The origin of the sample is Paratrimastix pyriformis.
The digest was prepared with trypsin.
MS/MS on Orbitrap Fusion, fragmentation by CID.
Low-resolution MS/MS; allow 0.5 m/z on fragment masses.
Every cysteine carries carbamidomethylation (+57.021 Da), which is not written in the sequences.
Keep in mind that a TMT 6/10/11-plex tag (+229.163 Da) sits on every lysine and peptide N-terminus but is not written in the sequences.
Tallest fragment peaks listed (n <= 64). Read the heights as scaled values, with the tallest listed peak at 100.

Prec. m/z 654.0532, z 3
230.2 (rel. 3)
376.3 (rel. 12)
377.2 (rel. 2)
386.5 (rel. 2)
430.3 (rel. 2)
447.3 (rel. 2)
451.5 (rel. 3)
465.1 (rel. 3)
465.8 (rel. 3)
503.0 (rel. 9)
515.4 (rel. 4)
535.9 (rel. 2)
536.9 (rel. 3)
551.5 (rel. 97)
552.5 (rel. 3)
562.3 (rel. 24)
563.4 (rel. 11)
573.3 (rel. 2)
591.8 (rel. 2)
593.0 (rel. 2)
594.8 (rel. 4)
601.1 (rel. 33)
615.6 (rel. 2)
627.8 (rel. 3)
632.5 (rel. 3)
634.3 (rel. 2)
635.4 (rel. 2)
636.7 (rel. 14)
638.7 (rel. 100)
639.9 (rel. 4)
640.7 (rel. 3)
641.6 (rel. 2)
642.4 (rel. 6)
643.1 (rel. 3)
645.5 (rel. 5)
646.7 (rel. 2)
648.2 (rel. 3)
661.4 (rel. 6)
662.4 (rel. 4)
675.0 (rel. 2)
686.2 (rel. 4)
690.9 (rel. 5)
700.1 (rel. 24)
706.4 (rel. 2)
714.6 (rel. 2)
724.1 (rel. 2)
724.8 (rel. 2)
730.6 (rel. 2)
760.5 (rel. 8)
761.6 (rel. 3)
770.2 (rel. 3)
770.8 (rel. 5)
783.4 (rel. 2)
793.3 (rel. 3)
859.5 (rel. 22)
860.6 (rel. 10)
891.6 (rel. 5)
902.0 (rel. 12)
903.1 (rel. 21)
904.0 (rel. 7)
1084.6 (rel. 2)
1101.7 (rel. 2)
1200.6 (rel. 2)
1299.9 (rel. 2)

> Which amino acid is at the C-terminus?
That is lysine (K).

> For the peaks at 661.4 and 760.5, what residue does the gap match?
The observed gap, 99.1, agrees with the residue mass of valine (V), 99.1.

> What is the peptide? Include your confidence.
GFRPIEGDVVVWK
Confidence: 99%

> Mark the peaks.
y1 (376.3), y2 (562.3), y3 (661.4), y4 (760.5), y5 (859.5), y5²⁺ (430.3), y10²⁺ (686.2), b8²⁺ (551.5), b9 (1200.6), b9²⁺ (601.1), b10 (1299.9), b11²⁺ (700.1), b5-NH3 (783.4), b9-H2O²⁺ (591.8), b11-H2O²⁺ (690.9), y1 isotope (377.2), y2 isotope (563.4), y4 isotope (761.6), y5 isotope (860.6)

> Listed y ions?
y1, y2, y3, y4, y5 and y10.

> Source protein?
Ubiquitin carboxyl-terminal hydrolase 47 C-terminal domain-containing protein (PAPYR_2407, A0ABQ8UQB4), residues 449 to 461.

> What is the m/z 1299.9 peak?
The m/z 1299.9 peak is b10, meaning the first 10 residues (GFRPIEGDVV), charge 1+.

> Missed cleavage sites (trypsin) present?
Missed cleavages: none.